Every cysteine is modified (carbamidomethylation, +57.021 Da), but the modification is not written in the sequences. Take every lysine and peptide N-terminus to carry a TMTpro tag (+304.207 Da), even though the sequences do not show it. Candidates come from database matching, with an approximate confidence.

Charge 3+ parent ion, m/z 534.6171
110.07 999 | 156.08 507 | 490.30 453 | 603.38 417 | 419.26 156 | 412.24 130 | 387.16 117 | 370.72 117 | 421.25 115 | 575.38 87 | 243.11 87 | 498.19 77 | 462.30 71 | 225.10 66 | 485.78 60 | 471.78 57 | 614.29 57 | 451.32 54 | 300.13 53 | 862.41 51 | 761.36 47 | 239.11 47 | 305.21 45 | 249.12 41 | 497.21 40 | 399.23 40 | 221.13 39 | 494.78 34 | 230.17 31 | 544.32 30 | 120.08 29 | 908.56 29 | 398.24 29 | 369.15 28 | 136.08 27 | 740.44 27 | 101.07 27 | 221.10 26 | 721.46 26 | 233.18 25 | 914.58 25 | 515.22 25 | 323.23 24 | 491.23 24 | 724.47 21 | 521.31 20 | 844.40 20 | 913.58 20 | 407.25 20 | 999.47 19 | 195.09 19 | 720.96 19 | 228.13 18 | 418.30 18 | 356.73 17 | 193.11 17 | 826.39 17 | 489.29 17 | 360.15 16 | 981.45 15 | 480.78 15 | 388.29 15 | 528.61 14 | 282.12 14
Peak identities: 156.08: y1; 243.11: y2; 300.13: y3; 387.16: y4; 515.22: y5; 614.29: y6; 761.36: y7; 862.41: y8; 999.47: y9; 419.26: b1; 490.30: b2; 603.38: b3; 740.44: b4; 370.72: b4++; 421.25: b5++; 494.78: b6++; 544.32: b7++; 225.10: y2-H2O; 282.12: y3-H2O; 369.15: y4-H2O; 497.21: y5-H2O; 498.19: y5-NH3; 844.40: y8-H2O; 981.45: y9-H2O; 491.23: y9-H2O++; 412.24: b5-H2O++; 485.78: b6-H2O++; 462.30: a2; 575.38: a3; 528.61: parent-H2O+++; 221.10: int. HT-H2O; 221.13: int. TF-CO; 228.13: int. VQ; 239.11: int. HT; 249.12: int. TF; 360.15: int. QSGS; 101.07: imm(Q); 110.07: imm(H); 120.08: imm(F); 305.21: intact tag
Peptide candidates:
1) NAIHTFVQSGSH (near certain, 99%)
Mods: only the fixed ones
Explained intensity: 88%
Backbone bonds with an ion: 11 of 11
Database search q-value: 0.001
Protein's organism: Homo sapiens

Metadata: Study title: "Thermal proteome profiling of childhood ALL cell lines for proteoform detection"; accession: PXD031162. Sampled organism(s): Homo sapiens. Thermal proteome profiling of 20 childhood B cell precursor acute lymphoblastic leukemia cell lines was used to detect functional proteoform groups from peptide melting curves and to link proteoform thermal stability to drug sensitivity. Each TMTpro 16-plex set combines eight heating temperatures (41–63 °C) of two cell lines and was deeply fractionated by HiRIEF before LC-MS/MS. Experimental condition: material: cells; health: childhood B cell precursor acute lymphoblastic leukemia; extract: soluble protein after heat treatment; fraction: 55. Digestion was done with trypsin. These are HCD spectra acquired on Q Exactive HF.